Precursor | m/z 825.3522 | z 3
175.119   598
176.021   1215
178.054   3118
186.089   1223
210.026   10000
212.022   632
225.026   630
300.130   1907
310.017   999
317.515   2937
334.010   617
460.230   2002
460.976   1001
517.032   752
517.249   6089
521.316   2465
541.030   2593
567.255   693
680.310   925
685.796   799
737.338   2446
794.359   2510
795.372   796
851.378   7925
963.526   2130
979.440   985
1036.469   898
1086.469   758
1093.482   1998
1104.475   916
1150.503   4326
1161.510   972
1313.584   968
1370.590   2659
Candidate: GQGGDAGYGGGQVGYGGGQGGGYGGGGGGR
Certainty: very high
Mods: none | Molecular formula: C100H144N36O39 | Theoretical neutral mass: 2473.0391 Da | Cleavages seen: 15 of 29 | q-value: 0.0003 | Measured neutral mass: 2473.035 Da | Residues the ladder does not order: G1-Q2, D5-V13
What each peak is: 851.38 [y11] | 517.25 [y7] | 1150.50 [y15] | 1370.59 [y17] | 794.36 [y10] | 737.34 [y9] | 460.23 [y6] | 1093.48 [y14] | 300.13 [b4] | 186.09 [b2] | 979.44 [y12] | 1161.51 [b14] | 1313.58 [y16] | 680.31 [y8] | 1104.48 [b13] | 1036.47 [y13] | 685.80 [y17++] | 1086.47 [b13-H2O] | 175.12 [y1]

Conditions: Protein digestion was performed with trypsin. Measured on Q Exactive.